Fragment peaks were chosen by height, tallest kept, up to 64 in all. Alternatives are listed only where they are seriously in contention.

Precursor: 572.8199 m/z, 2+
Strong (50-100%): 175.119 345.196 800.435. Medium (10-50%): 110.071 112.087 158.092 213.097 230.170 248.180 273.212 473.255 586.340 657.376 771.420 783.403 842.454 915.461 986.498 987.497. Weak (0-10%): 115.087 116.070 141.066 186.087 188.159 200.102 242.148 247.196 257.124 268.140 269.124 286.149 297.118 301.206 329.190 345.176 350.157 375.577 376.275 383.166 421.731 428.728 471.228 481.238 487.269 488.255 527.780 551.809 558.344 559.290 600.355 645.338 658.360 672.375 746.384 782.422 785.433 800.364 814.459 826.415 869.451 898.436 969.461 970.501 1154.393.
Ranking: {"(+229.16)-N(+0.98)QLANAQR": "99%"}
Elemental formula: C44[13C]4H82N15[15N]O16
Error: +4.6 ppm
Backbone bonds with an ion: 7 of 7
Observed mass: 1143.625 Da
Residues whose order the peaks leave open: none
Peak identities: 345.20 -> b1; 800.44 -> y7; 175.12 -> y1; 230.17 -> cleaved tag; 657.38 -> b4; 473.26 -> b2; 586.34 -> b3; 771.42 -> b5; 842.45 -> b6; 158.09 -> y1-NH3; 112.09 -> Imm-R-NH3; 783.40 -> y7-NH3; 286.15 -> y2-NH3; 471.23 -> y4-NH3; 186.09 -> int. AN; 672.38 -> y6; 559.29 -> y5; 558.34 -> a3; 200.10 -> int. AQ; 814.46 -> a6; 970.50 -> b7; 488.26 -> y4; 242.15 -> int. QL; 257.12 -> int. ANA

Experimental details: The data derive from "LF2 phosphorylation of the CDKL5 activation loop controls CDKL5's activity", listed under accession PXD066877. Taxonomy: Chlamydomonas reinhardtii. Sample conditions: method: TMT 6-plex, Q Exactive Plus. The peptides come from proteins digested with trypsin. MS/MS fragmentation: HCD.